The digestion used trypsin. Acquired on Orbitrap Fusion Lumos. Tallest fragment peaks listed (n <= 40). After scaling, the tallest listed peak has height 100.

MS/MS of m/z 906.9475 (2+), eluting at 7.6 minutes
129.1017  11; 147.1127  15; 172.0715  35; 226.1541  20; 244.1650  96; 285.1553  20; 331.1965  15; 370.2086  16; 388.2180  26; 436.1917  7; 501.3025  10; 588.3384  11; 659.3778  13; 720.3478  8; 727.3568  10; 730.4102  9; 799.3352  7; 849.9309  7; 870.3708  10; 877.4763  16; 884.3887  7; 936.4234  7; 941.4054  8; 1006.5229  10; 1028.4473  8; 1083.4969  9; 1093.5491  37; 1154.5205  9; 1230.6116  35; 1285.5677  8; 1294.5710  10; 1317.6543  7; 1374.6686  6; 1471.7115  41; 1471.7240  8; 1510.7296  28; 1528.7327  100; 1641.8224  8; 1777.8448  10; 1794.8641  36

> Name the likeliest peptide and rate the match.
  NGIGPGSHSEFAASIGSPK (99%)

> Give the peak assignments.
[(129.1017, "y(1)-H2O"), (147.1127, "y(1)"), (172.0715, "b(2)"), (226.1541, "y(2)-H2O"), (244.1650, "y(2)"), (285.1553, "b(3)"), (331.1965, "y(3)"), (370.2086, "y(4)-H2O"), (388.2180, "y(4)"), (501.3025, "y(5)"), (588.3384, "y(6)"), (659.3778, "y(7)"), (720.3478, "b(8)"), (727.3568, "y(15)-H2O++"), (730.4102, "y(8)"), (849.9309, "y(18)++"), (877.4763, "y(9)"), (936.4234, "b(10)"), (1006.5229, "y(10)"), (1083.4969, "b(11)"), (1093.5491, "y(11)"), (1154.5205, "b(12)"), (1230.6116, "y(12)"), (1294.5710, "b(14)-H2O"), (1317.6543, "y(13)"), (1374.6686, "y(14)"), (1471.7115, "y(15)"), (1510.7296, "y(16)-H2O"), (1528.7327, "y(16)"), (1641.8224, "y(17)")]